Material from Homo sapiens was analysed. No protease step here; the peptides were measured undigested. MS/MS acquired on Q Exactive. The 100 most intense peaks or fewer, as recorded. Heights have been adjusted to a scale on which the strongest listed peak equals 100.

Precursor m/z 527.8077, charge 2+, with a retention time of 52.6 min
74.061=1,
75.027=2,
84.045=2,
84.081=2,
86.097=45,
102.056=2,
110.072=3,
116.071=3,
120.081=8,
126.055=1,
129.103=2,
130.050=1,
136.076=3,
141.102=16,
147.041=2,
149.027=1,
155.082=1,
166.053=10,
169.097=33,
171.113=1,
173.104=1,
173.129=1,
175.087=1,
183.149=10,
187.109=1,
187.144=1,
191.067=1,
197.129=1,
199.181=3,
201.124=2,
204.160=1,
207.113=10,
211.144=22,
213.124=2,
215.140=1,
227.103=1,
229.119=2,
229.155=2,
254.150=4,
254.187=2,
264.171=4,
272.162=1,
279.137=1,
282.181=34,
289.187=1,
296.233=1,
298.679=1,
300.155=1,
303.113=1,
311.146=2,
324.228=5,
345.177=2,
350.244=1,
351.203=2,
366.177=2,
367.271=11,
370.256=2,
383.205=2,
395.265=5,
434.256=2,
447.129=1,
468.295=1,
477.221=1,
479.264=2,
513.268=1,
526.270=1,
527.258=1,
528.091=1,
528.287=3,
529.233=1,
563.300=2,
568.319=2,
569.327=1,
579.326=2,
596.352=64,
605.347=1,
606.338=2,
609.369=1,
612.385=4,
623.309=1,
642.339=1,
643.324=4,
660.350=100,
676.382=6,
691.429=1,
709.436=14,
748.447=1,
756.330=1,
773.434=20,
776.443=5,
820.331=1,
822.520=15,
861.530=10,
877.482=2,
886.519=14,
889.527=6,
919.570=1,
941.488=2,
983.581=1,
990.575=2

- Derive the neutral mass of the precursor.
  (m/z − 1.00728) × 2 = 1053.601 Da.

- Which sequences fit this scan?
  {"APLIPQRLM[Oxidation]": 0.99}

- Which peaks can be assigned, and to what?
  166.053 → y1
279.137 → y2
563.300 → y4
660.350 → y5
773.434 → y6
886.519 → y7
169.097 → b2
282.181 → b3
395.265 → b4
102.056 → y1-CH4SO
215.140 → y2-CH4SO
596.352 → y5-CH4SO
643.324 → y5-NH3
709.436 → y6-CH4SO
822.520 → y7-CH4SO
919.570 → y8-CH4SO
264.171 → b3-H2O
141.102 → a2
254.187 → a3
367.271 → a4
183.149 → internal PL-CO
211.144 → internal PL
324.228 → internal PLI
84.045 → Imm-Q-NH3
86.097 → Imm-L/I

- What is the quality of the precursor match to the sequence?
  The mass error is +0.3 ppm, as the calculated m/z is 527.8075.

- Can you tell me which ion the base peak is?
  The peak at m/z 660.350 belongs to y5, i.e. the last 5 residues (PQRLM), charge 1+.